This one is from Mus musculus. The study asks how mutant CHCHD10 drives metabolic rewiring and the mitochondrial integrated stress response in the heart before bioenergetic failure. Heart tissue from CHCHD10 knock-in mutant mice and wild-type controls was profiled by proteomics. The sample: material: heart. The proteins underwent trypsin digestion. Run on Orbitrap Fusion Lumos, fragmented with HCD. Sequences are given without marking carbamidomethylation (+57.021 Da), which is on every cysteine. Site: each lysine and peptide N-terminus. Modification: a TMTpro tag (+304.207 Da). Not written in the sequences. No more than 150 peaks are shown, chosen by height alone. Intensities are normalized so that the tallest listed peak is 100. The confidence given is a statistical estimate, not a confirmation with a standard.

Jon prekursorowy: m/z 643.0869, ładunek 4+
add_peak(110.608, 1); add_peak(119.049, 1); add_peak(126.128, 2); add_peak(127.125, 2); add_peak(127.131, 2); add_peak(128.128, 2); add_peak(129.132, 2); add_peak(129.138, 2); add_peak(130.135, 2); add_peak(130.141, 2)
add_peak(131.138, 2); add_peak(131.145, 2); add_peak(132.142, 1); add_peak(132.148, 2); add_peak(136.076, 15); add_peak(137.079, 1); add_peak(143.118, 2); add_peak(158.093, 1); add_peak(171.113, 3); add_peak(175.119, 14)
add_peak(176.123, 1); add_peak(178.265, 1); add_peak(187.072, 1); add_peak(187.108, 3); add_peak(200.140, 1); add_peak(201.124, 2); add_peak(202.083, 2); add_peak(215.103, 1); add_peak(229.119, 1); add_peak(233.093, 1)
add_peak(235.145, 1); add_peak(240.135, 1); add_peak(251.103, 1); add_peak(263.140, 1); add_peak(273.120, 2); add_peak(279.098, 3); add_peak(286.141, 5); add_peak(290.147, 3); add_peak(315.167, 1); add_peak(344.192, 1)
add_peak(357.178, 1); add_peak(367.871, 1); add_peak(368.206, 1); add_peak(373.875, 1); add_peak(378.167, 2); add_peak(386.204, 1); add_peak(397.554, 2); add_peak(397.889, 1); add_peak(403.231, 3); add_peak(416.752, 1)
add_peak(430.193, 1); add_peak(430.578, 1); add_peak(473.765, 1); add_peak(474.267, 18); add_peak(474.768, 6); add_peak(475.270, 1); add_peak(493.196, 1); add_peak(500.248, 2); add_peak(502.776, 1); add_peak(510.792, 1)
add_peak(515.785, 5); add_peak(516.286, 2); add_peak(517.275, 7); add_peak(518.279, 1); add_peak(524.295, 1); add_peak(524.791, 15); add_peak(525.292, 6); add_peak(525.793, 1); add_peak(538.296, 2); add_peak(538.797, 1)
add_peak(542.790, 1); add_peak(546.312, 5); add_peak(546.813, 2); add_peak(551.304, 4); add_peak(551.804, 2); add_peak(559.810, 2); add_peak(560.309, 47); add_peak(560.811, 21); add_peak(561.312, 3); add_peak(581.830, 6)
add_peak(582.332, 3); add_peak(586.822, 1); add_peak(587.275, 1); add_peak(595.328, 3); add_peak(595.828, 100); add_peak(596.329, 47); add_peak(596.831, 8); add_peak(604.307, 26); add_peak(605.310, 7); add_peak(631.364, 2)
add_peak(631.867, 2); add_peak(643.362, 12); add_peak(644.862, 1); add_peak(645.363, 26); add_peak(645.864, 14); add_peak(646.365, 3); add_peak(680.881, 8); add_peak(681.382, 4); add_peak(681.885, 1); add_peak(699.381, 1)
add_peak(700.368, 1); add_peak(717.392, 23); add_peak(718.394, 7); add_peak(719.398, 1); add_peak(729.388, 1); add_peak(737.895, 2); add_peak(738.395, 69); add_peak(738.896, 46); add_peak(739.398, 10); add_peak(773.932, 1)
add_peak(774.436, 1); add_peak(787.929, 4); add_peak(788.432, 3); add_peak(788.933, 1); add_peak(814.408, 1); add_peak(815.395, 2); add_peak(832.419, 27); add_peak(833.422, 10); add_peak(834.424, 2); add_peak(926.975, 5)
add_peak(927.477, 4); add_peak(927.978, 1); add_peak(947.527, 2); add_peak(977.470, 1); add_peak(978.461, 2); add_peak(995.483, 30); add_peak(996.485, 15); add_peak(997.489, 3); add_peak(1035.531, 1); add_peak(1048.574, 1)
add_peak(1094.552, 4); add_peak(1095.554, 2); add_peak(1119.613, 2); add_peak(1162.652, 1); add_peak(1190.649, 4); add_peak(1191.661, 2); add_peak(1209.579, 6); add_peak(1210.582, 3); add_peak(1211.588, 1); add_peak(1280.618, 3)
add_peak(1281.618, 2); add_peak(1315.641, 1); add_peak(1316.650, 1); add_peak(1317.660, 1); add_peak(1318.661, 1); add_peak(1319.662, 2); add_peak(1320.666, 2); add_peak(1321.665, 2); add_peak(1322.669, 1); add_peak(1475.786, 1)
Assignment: RGTGGVDTAAVADVYDISNIDR
Match probability: 99%
Competing matches: none close
Theoretical neutral mass: 2568.3104 Da
Precursor mass error: +3.1 ppm
Share of listed intensity explained: 92%
Cleavages seen: 16 of 21
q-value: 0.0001
Source protein: Creatine kinase S-type, mitochondrial (Ckmt2, Q6P8J7)
Position in protein: 354-375
Organism: Mus musculus
Order taken from the database: R1-V6
Fragment assignments: [(126.128, "reporter"), (127.125, "reporter"), (127.131, "reporter"), (128.128, "reporter"), (129.132, "reporter"), (129.138, "reporter"), (130.135, "reporter"), (130.141, "reporter"), (131.138, "reporter"), (131.145, "reporter"), (132.142, "reporter"), (132.148, "reporter"), (136.076, "immonium Y"), (137.079, "immonium Y isotope"), (143.118, "internal-AV-CO"), (158.093, "y1-NH3"), (171.113, "internal-AV"), (175.119, "y1"), (176.123, "y1 isotope"), (187.072, "internal-AD"), (187.108, "internal-VD-CO"), (201.124, "internal-IS"), (202.083, "internal-SN"), (215.103, "internal-VD"), (229.119, "internal-DI"), (235.145, "internal-VY-CO"), (251.103, "internal-YD-CO"), (263.140, "internal-VY"), (273.120, "y2-NH3"), (279.098, "internal-YD"), (286.141, "internal-VAD"), (290.147, "y2"), (315.167, "internal-ISN"), (357.178, "internal-AVAD"), (378.167, "internal-DVY"), (386.204, "y3-NH3"), (403.231, "y3"), (416.752, "b6 2+"), (430.193, "internal-DISN"), (474.267, "b7 2+"), (474.768, "b7 2+ isotope"), (475.270, "b7 2+ 2nd isotope"), (493.196, "internal-DVYD"), (500.248, "y4-NH3"), (515.785, "b8-H2O 2+"), (516.286, "b8-H2O 2+ isotope"), (517.275, "y4"), (518.279, "y4 isotope"), (524.791, "b8 2+"), (525.292, "b8 2+ isotope"), (525.793, "b8 2+ 2nd isotope"), (551.304, "b9-H2O 2+"), (551.804, "b9-H2O 2+ isotope"), (560.309, "b9 2+"), (560.811, "b9 2+ isotope"), (561.312, "b9 2+ 2nd isotope"), (586.822, "b10-H2O 2+"), (587.275, "y5-NH3"), (595.828, "b10 2+"), (596.329, "b10 2+ isotope"), (596.831, "b10 2+ 2nd isotope"), (604.307, "y5"), (605.310, "y5 isotope"), (645.363, "b11 2+"), (645.864, "b11 2+ isotope"), (646.365, "b11 2+ 2nd isotope"), (680.881, "b12 2+"), (681.382, "b12 2+ isotope"), (681.885, "b12 2+ 2nd isotope"), (699.381, "y6-H2O"), (700.368, "y6-NH3"), (717.392, "y6"), (718.394, "y6 isotope"), (719.398, "y6 2nd isotope"), (729.388, "b13-H2O 2+"), (738.395, "b13 2+"), (738.896, "b13 2+ isotope"), (739.398, "b13 2+ 2nd isotope"), (787.929, "b14 2+"), (788.432, "b14 2+ isotope"), (788.933, "b14 2+ 2nd isotope"), (814.408, "y7-H2O"), (815.395, "y7-NH3"), (832.419, "y7"), (833.422, "y7 isotope"), (834.424, "y7 2nd isotope"), (926.975, "b16 2+"), (927.477, "b16 2+ isotope"), (927.978, "b16 2+ 2nd isotope"), (947.527, "b7"), (977.470, "y8-H2O"), (978.461, "y8-NH3"), (995.483, "y8"), (996.485, "y8 isotope"), (997.489, "y8 2nd isotope"), (1048.574, "b8"), (1094.552, "y9"), (1095.554, "y9 isotope"), (1119.613, "b9"), (1162.652, "a10"), (1190.649, "b10"), (1191.661, "b10 isotope"), (1209.579, "y10"), (1210.582, "y10 isotope"), (1211.588, "y10 2nd isotope"), (1280.618, "y11"), (1281.618, "y11 isotope"), (1475.786, "b13")]